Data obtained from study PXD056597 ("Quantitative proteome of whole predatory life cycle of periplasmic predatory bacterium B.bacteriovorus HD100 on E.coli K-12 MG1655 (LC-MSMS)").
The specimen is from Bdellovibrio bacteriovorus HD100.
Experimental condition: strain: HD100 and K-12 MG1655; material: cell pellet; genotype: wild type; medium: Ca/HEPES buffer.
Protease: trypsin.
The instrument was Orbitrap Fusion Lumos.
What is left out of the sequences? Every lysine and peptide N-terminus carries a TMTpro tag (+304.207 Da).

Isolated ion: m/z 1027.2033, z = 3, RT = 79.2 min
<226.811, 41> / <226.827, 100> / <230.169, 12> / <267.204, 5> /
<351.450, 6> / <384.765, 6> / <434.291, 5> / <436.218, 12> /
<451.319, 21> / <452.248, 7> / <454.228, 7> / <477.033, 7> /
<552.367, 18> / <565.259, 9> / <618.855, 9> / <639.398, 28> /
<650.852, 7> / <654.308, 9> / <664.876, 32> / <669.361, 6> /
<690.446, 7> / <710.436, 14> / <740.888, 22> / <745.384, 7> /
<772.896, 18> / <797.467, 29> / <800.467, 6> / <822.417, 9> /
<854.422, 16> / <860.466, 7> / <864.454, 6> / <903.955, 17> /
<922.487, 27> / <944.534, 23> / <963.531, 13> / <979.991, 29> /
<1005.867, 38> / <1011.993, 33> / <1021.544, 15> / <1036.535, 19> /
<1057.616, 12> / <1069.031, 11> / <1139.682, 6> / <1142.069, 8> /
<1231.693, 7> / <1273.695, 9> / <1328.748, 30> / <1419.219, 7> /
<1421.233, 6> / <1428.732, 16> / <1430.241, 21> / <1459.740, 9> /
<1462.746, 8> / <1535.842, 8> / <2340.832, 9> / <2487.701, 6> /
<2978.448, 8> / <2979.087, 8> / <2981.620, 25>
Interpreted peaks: y1 451.319; y2 552.367; y3 639.398; y4 710.436; y5 797.467; y6 944.534; y7 1057.616; y9 1273.695; b6++ 650.852; b8++ 772.896; b9++ 854.422; b10++ 903.955; b12++ 1011.993; b14++ 1142.069; y1-NH3 434.291; prec-CH4SO+++ 1005.867
Candidate: GM(+15.99)ETKEEDYVTDIFSASTK
Chance of being right: 50%
Not ruled out: GM(+15.99)ETKEEDYVTDLFSASTK - 50%
Measured neutral mass: 3078.588 Da